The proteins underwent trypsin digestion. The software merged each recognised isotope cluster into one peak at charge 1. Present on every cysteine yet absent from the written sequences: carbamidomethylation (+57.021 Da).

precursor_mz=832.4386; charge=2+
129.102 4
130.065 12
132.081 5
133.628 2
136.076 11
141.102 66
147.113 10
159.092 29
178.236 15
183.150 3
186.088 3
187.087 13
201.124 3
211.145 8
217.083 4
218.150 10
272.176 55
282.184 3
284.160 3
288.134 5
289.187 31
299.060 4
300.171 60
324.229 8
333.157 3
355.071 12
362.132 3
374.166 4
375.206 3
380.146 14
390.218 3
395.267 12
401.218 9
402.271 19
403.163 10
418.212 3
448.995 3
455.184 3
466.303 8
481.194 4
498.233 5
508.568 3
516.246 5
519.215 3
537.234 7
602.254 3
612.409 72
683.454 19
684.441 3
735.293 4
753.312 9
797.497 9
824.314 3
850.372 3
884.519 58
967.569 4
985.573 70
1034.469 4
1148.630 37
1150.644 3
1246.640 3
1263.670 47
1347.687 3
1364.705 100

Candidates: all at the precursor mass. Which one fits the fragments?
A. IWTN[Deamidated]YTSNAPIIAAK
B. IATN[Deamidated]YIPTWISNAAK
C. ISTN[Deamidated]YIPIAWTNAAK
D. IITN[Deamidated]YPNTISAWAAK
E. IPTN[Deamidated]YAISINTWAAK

A

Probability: 99%
Fragment annotation: 129.102 (y1-H2O), 136.076 (imm. Y), 147.113 (y1), 159.092 (imm. W), 183.150 (internal PI-CO), 186.088 (internal NA), 201.124 (y2-NH3), 211.145 (internal PI), 217.083 (internal TN[Deamidated]), 218.150 (y2), 272.176 (a2), 282.184 (internal API), 288.134 (internal WT), 289.187 (y3), 300.171 (b2), 324.229 (internal PII), 362.132 (internal TN[Deamidated]Y-H2O), 374.166 (internal TSNA), 380.146 (internal TN[Deamidated]Y), 395.267 (internal APII), 401.218 (b3), 402.271 (y4), 403.163 (internal WTN[Deamidated]), 466.303 (internal PIIAA), 481.194 (internal TN[Deamidated]YT), 498.233 (b4-H2O), 516.246 (b4), 612.409 (y6), 797.497 (y8), 884.519 (y9), 985.573 (y10), 1034.469 (b9-H2O), 1148.630 (y11), 1246.640 (y12-NH3), 1263.670 (y12), 1347.687 (y13-NH3), 1364.705 (y13)